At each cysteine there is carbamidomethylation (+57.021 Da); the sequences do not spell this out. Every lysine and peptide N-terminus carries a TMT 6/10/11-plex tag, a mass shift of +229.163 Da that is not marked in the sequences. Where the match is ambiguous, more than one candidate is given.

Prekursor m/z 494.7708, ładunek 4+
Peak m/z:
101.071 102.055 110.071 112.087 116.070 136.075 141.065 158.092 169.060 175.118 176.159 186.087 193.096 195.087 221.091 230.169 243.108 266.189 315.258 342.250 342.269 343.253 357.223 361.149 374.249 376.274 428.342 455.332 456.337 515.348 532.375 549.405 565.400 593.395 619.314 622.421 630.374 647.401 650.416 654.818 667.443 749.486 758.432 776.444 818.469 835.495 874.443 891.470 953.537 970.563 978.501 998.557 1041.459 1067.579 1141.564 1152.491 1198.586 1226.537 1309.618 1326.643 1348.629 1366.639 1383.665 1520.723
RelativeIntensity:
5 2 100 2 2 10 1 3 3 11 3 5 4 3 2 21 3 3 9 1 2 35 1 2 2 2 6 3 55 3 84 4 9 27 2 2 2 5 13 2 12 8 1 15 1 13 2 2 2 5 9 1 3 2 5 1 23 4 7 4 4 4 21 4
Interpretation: IIHGQGYSDEDKR
Conf.: 99%
Could also be: none
Mods: only the fixed ones
Calculated monoisotopic mass: 1975.0529 Da
Precursor error: +0.6 ppm
Bond coverage: 12 of 12
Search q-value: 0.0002
Protein: Guanine nucleotide-binding protein subunit alpha (NEMVEDRAFT_v1g242737, A7S470)
Protein's organism: Nematostella vectensis
Measured neutral mass: 1975.054 Da
Order not shown by the fragments: none
Peaks accounted for: imm. Q 101.071, imm. E 102.055, imm. H 110.071, imm. R-NH3 112.087, imm. Y 136.075, y1-NH3 158.092, y1 175.118, internal GQ 186.087, internal GY-CO 193.096, internal HG 195.087, internal GY 221.091, intact tag 230.169, internal GQG 243.108, a1 315.258, b1 343.253, a2 428.342, b2 456.337, y2-NH3 515.348, y2 532.375, a3 565.400, b3 593.395, a4 622.421, y3-NH3 630.374, y3 647.401, b4 650.416, y9-H2O^2 654.818, y4-H2O 758.432, y4 776.444, b6-NH3 818.469, b6 835.495, y5-NH3 874.443, y5 891.470, a7 970.563, y6 978.501, b7 998.557, b8-H2O 1067.579, y7 1141.564, y8 1198.586, y9-NH3 1309.618, y9 1326.643, y10-NH3 1366.639, y10 1383.665, y11 1520.723

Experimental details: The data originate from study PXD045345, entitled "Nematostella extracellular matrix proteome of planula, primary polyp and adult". Sample source (organism): Nematostella vectensis. Conditions of this sample: material: decellularized mesoglea (extracellular matrix). Digested with trypsin. Mass spectrometer: Q Exactive.